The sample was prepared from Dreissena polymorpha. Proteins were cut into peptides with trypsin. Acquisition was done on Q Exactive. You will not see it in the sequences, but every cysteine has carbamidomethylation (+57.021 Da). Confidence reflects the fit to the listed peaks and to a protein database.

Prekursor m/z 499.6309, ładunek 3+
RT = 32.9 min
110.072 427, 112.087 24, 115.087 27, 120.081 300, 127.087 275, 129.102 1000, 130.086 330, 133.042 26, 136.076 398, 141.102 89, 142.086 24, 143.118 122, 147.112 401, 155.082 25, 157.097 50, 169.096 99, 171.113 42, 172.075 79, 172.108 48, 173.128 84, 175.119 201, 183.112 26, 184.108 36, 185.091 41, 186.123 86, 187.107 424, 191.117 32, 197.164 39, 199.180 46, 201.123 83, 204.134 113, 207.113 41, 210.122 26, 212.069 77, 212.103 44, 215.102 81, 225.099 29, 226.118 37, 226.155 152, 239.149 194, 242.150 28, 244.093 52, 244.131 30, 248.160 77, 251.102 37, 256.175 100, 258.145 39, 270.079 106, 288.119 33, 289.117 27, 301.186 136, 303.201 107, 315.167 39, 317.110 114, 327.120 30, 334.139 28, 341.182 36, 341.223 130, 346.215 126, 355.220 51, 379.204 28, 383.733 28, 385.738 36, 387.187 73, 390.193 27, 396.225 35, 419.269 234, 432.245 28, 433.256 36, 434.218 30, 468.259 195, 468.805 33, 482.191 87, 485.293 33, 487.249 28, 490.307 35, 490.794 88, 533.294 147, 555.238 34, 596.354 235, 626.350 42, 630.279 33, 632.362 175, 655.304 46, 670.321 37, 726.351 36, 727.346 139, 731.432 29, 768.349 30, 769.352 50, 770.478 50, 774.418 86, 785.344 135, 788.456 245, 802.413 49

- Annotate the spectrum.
  129.102 -> y1-H2O, 147.112 -> y1, 130.086 -> y1-NH3, 120.081 -> b2-NH3(2+), 788.456 -> y8, 596.354 -> b5, 468.259 -> b4, 239.149 -> b2-NH3, 632.362 -> y6, 533.294 -> y5, 346.215 -> b6-H2O(2+), 303.201 -> y3, 256.175 -> b2, 387.187 -> internal VTEG, 355.220 -> b6(2+), 626.350 -> b12(2+), 258.145 -> y5-H2O(2+), 226.118 -> b4-NH3(2+), 341.182 -> internal PDK, 288.119 -> internal TEG, 731.432 -> y7, 432.245 -> y4, 383.733 -> b7(2+), 112.087 -> immonium R-NH3

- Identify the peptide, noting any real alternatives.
  - VRPDKLGVVTEGVK [99%]

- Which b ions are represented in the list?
  b2, b4, b5, b6, b7 and b12.

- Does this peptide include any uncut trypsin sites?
  missed=1; after K5.

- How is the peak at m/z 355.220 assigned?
  The annotation at m/z 355.220 is b6(2+), which stands for the first 6 residues (VRPDKL), charge 2+.